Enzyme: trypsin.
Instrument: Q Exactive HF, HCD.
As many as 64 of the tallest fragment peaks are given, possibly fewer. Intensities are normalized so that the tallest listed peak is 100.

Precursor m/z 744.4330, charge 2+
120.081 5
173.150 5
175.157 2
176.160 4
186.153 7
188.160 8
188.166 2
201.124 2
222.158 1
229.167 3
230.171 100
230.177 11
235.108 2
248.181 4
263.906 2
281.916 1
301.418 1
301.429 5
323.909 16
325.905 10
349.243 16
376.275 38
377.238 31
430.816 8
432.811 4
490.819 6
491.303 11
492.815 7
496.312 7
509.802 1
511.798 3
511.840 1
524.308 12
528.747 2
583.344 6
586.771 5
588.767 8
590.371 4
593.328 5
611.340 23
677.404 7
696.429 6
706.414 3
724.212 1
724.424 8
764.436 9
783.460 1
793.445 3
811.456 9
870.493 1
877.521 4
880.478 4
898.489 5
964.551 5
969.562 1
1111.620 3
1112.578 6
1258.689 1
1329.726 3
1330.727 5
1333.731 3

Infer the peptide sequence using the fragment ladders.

The neutral mass is 1486.851 Da for the 2+ precursor at m/z 744.4330.

y-ion series, C-terminus onward, starting at 19.018 (water plus a proton):
y1 376.275: +357.257 = K(+229.16)
y2 491.303: +115.028 = D
y3 590.371: +99.068 = V
y4 677.404: +87.033 = S
y5 764.436: +87.032 = S
y6 877.521: +113.085 = L/I
y7 964.551: +87.030 = S
y8 1111.620: +147.069 = F
From the last y ion to the intact peptide (MH+): 376.24 = F with the terminal +229.16

b ladder, read from the N-terminal end, beginning with a proton (1.007):
b1 377.238: +376.231 = F with the terminal +229.16
b2 524.308: +147.070 = F
b3 611.340: +87.032 = S
b4 724.424: +113.084 = L/I
b5 811.456: +87.032 = S
b6 898.489: +87.033 = S
b8 1112.578: +214.089 = a gap that fits D + V (order open)
MH+ - H2O - last b ion: 357.27 = K(+229.16)

Record: peptide (tmt)-FFSLSSVDK(tmt), matched; mass 1486.844 Da, calculated. Caveat: nothing in these steps tells L from I.

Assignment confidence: almost certain
Fragment assignments: 120.081 = immonium F; 201.124 = internal SL; 230.171 = whole tag; 235.108 = internal FS; 349.243 = a1; 376.275 = y1; 377.238 = b1; 491.303 = y2; 496.312 = a2; 524.308 = b2; 583.344 = a3; 590.371 = y3; 593.328 = b3-H2O; 611.340 = b3; 677.404 = y4; 696.429 = a4; 706.414 = b4-H2O; 724.424 = b4; 764.436 = y5; 783.460 = a5; 793.445 = b5-H2O; 811.456 = b5; 870.493 = a6; 877.521 = y6; 880.478 = b6-H2O; 898.489 = b6; 964.551 = y7; 1111.620 = y8; 1112.578 = b8